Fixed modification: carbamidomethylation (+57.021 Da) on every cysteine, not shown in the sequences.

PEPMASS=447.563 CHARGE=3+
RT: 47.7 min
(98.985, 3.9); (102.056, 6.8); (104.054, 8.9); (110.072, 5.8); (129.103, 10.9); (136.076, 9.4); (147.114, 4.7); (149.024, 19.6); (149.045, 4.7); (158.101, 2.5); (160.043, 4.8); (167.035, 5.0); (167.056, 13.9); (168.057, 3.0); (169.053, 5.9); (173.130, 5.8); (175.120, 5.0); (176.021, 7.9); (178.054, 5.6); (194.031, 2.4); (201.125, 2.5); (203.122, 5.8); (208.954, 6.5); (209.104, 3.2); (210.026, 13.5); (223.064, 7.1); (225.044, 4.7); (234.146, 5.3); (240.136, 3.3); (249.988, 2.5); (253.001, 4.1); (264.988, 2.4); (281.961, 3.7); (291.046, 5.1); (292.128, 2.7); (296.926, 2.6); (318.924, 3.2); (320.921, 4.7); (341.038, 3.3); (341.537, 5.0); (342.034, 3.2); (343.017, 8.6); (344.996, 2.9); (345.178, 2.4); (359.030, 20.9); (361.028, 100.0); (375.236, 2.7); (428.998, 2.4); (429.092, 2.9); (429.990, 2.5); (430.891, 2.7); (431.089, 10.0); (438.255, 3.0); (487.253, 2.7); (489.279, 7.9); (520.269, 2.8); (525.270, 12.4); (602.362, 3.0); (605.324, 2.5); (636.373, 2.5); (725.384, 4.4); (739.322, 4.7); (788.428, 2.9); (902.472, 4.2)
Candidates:
1) MVAHNGEINTVR [0.90]
Modifications: none | Elemental formula: C55H93N19O18S | Explained intensity: 14% | Bond coverage: 8 of 11 | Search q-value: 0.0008 | Observed mass: 1339.667 Da | Order not shown by the fragments: V2-A3, G6-E7, T10-V11
Ion assignments: 102.056 = immonium E; 104.054 = immonium M; 110.072 = immonium H; 175.120 = y1; 203.122 = a2; 375.236 = y3; 489.279 = y4; 520.269 = y9++; 602.362 = y5; 605.324 = y11++; 739.322 = b7; 788.428 = y7; 902.472 = y8

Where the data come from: Proteolysis was carried out with trypsin. Instrument for these spectra: Q Exactive.